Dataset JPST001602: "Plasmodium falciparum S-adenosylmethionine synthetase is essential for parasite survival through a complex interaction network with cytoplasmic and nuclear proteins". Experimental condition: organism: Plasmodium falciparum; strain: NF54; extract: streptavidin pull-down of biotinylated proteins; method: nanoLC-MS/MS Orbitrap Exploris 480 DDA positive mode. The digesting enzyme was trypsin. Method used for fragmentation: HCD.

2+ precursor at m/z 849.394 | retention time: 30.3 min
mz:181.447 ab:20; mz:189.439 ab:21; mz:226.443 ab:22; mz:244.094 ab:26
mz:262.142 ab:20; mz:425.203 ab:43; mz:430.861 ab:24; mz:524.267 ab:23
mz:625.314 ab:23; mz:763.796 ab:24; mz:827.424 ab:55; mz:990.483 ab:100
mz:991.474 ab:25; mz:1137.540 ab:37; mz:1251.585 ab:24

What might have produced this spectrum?
VSMENFYTTTVYDK
Certainty: near certain, 99%

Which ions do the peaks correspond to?
244.094 internal EN | 262.142 y2 | 425.203 y3 | 524.267 y4 | 625.314 y5 | 827.424 y7 | 990.483 y8 | 1137.540 y9 | 1251.585 y10

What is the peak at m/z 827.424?
The peak at m/z 827.424 comes from y7, that is, the last 7 residues (TTTVYDK), charge 1+.

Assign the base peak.
m/z 990.483 is due to y8, that is, the last 8 residues (YTTTVYDK), charge 1+.

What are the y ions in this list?
y2, y3, y4, y5, y7, y8, y9 and y10.